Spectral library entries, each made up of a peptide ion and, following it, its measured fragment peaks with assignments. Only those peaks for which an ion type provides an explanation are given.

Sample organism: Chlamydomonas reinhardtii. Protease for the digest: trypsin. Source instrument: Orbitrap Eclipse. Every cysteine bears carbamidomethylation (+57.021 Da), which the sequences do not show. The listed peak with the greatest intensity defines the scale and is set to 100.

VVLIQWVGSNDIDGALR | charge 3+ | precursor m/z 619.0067
171.149 <21> a2+
175.119 <10> y1+
199.144 <16> b2+
242.150 <12> internal IQ
312.228 <21> b3+
374.130 <12> internal GSND
416.261 <48> y4+
531.289 <100> y5+
553.371 <21> b5+
644.372 <27> y6+
739.450 <33> b6+
759.399 <36> y7+
873.441 <17> y8+
1017.495 <69> y10+
Certainty: confident, 99%